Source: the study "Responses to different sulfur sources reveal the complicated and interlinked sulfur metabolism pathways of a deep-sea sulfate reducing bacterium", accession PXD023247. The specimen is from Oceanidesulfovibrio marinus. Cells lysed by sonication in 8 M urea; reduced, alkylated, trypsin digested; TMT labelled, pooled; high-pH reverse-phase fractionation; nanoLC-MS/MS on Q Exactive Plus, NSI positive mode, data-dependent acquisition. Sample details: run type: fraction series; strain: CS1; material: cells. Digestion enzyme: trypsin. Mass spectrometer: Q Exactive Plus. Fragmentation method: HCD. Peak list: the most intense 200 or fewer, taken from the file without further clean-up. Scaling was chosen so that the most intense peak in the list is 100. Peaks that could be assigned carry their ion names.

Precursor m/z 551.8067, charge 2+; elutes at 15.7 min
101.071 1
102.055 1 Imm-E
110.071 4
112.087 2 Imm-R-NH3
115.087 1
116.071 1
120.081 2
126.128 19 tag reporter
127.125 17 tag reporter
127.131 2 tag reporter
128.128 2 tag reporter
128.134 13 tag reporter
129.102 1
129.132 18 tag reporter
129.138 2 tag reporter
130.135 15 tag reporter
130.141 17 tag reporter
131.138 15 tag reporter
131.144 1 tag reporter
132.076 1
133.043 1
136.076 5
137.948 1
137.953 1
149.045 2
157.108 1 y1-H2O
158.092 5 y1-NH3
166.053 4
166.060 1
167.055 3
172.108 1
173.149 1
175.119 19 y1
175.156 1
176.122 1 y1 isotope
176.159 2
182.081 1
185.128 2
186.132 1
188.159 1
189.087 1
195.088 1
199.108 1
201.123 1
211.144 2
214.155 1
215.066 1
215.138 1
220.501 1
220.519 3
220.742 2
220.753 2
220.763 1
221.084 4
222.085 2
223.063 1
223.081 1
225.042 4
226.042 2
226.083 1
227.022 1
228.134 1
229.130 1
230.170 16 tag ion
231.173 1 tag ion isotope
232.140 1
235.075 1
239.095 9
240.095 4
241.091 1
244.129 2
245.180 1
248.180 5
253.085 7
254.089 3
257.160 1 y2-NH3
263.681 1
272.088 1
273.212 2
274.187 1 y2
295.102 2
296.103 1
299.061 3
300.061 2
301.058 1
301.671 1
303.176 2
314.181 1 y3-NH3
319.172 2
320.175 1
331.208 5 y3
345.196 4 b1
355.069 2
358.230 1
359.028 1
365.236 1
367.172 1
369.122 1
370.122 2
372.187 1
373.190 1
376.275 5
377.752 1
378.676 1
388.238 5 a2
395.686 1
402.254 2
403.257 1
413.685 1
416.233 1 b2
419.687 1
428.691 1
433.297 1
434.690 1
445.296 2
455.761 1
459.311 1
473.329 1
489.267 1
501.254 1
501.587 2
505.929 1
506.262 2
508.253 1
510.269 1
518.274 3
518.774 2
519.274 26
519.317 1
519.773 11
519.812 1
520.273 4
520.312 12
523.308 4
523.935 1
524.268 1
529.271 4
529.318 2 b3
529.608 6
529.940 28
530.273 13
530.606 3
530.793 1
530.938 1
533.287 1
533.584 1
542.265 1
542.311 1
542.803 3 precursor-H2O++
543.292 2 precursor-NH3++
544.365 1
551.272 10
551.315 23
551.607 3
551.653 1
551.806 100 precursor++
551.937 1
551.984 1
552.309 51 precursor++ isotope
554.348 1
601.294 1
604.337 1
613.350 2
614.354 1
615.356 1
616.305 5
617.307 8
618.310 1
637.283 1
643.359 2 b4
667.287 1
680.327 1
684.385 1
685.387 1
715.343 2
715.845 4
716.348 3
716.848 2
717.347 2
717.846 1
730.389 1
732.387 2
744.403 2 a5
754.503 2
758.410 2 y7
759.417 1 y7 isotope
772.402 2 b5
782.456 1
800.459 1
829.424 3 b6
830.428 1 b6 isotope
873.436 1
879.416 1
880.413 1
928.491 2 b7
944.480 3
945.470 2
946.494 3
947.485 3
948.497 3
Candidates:
  (+229.16)-DAINEGVR - 99%
Molecular formula: C43[13C]4H80N13[15N]O16; Calculated mass: 1101.5981 Da; Mass error: +0.7 ppm; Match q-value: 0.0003; Protein's organism: Oceanidesulfovibrio marinus; Order not shown by the fragments: none